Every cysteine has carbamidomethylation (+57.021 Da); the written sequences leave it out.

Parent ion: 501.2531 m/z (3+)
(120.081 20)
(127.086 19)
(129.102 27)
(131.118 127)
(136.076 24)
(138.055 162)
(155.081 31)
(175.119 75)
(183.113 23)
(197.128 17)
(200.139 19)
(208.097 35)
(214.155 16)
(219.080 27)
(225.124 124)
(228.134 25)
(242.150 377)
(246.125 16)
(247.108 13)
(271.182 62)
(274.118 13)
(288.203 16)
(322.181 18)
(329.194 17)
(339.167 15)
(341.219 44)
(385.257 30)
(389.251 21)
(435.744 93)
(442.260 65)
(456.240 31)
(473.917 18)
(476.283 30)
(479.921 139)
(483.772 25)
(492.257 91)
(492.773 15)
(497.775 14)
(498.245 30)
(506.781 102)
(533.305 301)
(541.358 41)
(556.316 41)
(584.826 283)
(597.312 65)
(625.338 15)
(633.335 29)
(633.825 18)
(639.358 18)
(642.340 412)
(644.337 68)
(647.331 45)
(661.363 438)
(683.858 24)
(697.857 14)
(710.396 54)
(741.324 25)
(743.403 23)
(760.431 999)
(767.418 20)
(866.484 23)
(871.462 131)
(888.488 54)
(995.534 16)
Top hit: AM[+15.9949]N[+0.9840]GVEVQDRPLR, almost certain, 99%
Modifications: oxidation on M2 and deamidation on N3
Calculated mass: 1500.7355 Da
Bonds covered: 9 of 12
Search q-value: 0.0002
Order not shown by the fragments: A1-M2, V7-D9
Fragment matches:
ion	m/z
b2-64	155.081
y1	175.119
b2	219.080
y4^2+	271.182
y2	288.203
y3	385.257
y7^2+	442.260
parent-64^3+	479.921
y8-18^2+	497.775
y8^2+	506.781
y4	541.358
y9^2+	556.316
y10^2+	584.826
y11-18^2+	633.335
y11-17^2+	633.825
y5-17	639.358
y11^2+	642.340
y6-17	767.418
y7-17	866.484
y8-17	995.534

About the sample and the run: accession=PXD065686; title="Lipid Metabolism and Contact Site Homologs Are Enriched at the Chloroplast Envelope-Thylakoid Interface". The sample was obtained from Lathyrus oleraceus. Experimental condition: material: chloroplast membrane fraction; extract: sucrose gradient membrane fraction, in-gel tryptic digest. Peptides were generated by digestion with trypsin. Instrument for these spectra: Orbitrap Eclipse.